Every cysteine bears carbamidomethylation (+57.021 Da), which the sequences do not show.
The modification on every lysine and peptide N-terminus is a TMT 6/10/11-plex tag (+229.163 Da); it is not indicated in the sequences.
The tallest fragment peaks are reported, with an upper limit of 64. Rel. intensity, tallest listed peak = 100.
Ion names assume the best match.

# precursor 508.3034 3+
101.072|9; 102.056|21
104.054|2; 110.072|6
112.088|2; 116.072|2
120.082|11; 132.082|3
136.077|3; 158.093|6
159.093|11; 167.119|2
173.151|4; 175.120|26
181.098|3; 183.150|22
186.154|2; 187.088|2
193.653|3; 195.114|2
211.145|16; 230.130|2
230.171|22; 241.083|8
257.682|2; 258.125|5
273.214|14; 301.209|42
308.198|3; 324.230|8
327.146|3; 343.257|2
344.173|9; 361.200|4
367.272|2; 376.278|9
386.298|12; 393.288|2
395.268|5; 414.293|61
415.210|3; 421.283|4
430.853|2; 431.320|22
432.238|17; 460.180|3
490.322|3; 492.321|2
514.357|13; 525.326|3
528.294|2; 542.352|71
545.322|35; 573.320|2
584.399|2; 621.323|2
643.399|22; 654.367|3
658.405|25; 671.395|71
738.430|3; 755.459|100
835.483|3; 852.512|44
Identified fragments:
- y1, 175.120
- y2, 361.200
- y3, 432.238
- y4, 545.322
- y5, 658.405
- y6, 755.459
- y7, 852.512
- b1, 301.209
- b2, 414.293
- b3, 542.352
- b4, 671.395
- y1-17, 158.093
- y2-17, 344.173
- y3-17, 415.210
- y4-17, 528.294
- y6-17, 738.430
- y7-17, 835.483
- b3-17, 525.326
- b4-17, 654.367
- a1, 273.214
- a2, 386.298
- a3, 514.357
- a4, 643.399
- internal PP-28, 167.119
- internal PL-28, 183.150
- internal PP, 195.114
- internal PL, 211.145
- internal AW-28, 230.130
- internal AW, 258.125
- internal PPL, 308.198
- internal PLL, 324.230
- internal PLLA, 395.268
- internal PPLL, 421.283
- internal PPLLA, 492.321
- Imm-Q, 101.072
- Imm-E, 102.056
- Imm-R-17, 112.088
- Imm-W, 159.093
- whole tag, 230.171
Top candidate: ALQEPPLLAWR
Reliability: very high, 99%
Molecular formula: C69[13C]4H116N17[15N]O17; Mass error: +0.9 ppm; Explained intensity: 88%; Cleavages seen: 10 of 10; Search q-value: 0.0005

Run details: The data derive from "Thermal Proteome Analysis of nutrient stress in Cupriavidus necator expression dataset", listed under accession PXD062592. The sample derives from Cupriavidus necator H16. Experimental condition: strain: H16; material: cells. Enzyme used for proteolysis: trypsin. Acquired on Q Exactive. Multiply charged fragments may be listed at their singly charged m/z, since the data were charge-deconvoluted.